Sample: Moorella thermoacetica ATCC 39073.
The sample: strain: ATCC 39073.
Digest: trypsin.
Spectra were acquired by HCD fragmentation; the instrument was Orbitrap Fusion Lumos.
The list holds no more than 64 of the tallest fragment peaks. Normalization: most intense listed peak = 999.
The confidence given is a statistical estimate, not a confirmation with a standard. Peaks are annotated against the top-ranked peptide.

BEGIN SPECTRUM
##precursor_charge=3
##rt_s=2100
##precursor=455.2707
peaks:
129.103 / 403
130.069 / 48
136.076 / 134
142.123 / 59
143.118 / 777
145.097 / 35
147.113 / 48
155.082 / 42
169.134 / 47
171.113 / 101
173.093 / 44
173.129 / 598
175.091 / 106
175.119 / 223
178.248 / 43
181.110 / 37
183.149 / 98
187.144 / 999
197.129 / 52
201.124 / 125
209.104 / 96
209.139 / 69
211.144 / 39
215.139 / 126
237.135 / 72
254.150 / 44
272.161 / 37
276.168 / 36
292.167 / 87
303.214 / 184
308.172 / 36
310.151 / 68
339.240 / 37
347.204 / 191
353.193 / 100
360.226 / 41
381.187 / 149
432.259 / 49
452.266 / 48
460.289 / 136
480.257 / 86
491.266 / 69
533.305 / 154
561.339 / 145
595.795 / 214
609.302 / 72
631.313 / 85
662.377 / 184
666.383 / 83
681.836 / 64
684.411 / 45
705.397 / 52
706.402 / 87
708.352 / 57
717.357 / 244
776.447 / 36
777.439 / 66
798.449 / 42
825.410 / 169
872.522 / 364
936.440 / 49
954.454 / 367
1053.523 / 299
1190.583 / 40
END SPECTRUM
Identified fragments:
* 175.119 = y1 +R
* 276.168 = y2 +T
* 347.204 = y3 +A
* 460.289 = y4 +L
* 561.339 = y5 +T
* 872.522 = y8 +PIT
* 201.124 = b2 +TV
* 684.411 = b6-H2O
* 173.129 = a2
* 339.240 = internal KPI
* 136.076 = imm(Y)
ID: TVYKPITTLATR (prob. 99%)
Elemental formula: C62H106N16O18; Error: +2.3 ppm; Matched intensity: 23%; From protein: D-xylose-binding periplasmic protein (Moth_2022, Q2RGX1); Protein's organism: Moorella thermoacetica; Termini: one end was not made by the enzyme; Order taken from the database: T1-V2, Y3-K4, P5-T7